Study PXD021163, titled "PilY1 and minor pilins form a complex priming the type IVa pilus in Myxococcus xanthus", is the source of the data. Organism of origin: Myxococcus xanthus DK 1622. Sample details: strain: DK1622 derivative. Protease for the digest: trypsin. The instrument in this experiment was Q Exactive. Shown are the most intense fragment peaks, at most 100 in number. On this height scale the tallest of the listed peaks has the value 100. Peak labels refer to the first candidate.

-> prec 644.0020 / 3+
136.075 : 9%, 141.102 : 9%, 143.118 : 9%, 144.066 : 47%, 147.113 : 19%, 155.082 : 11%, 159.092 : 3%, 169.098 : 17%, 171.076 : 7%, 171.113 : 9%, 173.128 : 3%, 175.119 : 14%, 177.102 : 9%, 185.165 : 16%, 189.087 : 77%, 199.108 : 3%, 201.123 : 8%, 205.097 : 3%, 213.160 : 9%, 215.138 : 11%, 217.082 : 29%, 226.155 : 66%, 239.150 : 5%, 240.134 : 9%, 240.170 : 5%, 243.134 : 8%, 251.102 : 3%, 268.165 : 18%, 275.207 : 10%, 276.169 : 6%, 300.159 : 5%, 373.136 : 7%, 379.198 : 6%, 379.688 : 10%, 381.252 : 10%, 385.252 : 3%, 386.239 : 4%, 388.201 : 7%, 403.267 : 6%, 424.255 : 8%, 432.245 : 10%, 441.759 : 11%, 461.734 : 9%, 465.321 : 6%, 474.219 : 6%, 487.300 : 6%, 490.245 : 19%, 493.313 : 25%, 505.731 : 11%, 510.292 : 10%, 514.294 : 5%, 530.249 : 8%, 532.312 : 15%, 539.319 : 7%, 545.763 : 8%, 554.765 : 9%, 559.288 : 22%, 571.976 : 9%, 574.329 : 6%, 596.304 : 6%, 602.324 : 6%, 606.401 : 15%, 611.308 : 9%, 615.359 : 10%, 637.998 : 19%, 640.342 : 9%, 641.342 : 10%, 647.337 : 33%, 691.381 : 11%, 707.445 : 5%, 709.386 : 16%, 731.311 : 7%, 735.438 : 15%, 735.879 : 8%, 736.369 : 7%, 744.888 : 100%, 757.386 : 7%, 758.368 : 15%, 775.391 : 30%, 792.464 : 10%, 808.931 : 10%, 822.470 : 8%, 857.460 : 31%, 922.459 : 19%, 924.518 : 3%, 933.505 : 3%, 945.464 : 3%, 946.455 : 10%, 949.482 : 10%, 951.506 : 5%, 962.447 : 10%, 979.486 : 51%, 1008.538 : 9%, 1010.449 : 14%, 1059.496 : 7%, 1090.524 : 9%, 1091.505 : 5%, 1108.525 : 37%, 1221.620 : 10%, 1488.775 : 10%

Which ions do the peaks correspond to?
147.11 is y1; 275.21 is y2; 403.27 is y3; 532.31 is y4; 647.34 is y5; 775.39 is y6; 388.20 is y6++; 922.46 is y7; 461.73 is y7++; 979.49 is y8; 490.25 is y8++; 1108.53 is y9; 554.77 is y9++; 1221.62 is y10; 611.31 is y10++; 1488.78 is y13; 744.89 is y13++; 808.93 is y14++; 857.46 is y15++; 571.98 is y15+++; 217.08 is b2; 596.30 is b6; 709.39 is b7; 822.47 is b8; 951.51 is b9; 1008.54 is b10; 385.25 is y3-H2O; 386.24 is y3-NH3; 514.29 is y4-H2O; 757.39 is y6-H2O; 758.37 is y6-NH3; 379.20 is y6-H2O++; 379.69 is y6-NH3++; 962.45 is y8-NH3; 1090.52 is y9-H2O; 1091.51 is y9-NH3; 545.76 is y9-H2O++; 735.88 is y13-H2O++; 736.37 is y13-NH3++; 691.38 is b7-H2O; 933.51 is b9-H2O; 189.09 is a2; 638.00 is parent-H2O+++; 143.12 is int(GI-CO); 155.08 is int(PG); 171.11 is int(GI); 177.10 is int(GF-CO); 199.11 is int(TP); 205.10 is int(GF); 215.14 is int(LE-CO); 226.16 is int(PK); 243.13 is int(LE); 268.17 is int(PGI); 373.14 is int(QDE); 424.26 is int(TPKP); 493.31 is int(PKPGI); 510.29 is int(PGILE)

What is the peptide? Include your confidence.
DTPKPGILEGFQDEQKK, confident, 99%